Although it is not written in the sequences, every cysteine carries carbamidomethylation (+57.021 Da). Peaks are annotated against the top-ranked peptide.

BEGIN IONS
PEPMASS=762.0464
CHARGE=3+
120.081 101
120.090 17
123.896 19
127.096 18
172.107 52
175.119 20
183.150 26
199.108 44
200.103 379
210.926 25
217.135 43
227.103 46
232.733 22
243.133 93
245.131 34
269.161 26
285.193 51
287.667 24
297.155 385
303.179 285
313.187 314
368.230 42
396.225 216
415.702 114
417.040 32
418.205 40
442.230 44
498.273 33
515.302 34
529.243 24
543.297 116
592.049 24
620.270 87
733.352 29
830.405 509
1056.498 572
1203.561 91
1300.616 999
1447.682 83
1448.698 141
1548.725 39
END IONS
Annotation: 1300.616 [y11+] | 1056.498 [y9+] | 830.405 [y7+] | 297.155 [int(PAQ)] | 200.103 [b2+] | 313.187 [b3+] | 303.179 [y2+] | 396.225 [int(PAQV)] | 543.297 [int(PAQVF)] | 415.702 [y7++] | 120.081 [imm(F)] | 243.133 [int(LE)] | 1203.561 [y10+] | 620.270 [y5+] | 1447.682 [y12+] | 172.107 [a2+] | 285.193 [a3+] | 227.103 [int(EP)] | 199.108 [int(EP-CO)] | 442.230 [b4+] | 217.135 [int(FP-CO)] | 418.205 [y3+] | 245.131 [int(FP)] | 733.352 [y6+] | 175.119 [y1+]
ID: (carb)-GVLEPAQVFPFPEPLSDDQR (probable)
Mods: carbamylation on the N-terminus
Elemental formula: C103H154N26O33
Error: +0.1 ppm
Cleavages seen: 13 of 19
Species: Trichoplusia ni
Precursor neutral mass: 2283.117 Da
Stretches of unproven order: G1-V2, P5-V8, P12-E13, S16-D17

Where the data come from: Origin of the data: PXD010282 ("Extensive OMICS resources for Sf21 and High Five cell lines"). Species in the dataset: Spodoptera frugiperda and Trichoplusia ni. Sample details: strain: High Five; material: cells; extract: tryptic peptides, high pH reversed-phase prefractionated; method: MaxQuant Andromeda peak list, HCD FTMS. The peptides result from digestion with trypsin. Fragment peaks have been charge-reduced to 1+ wherever their charge could be determined.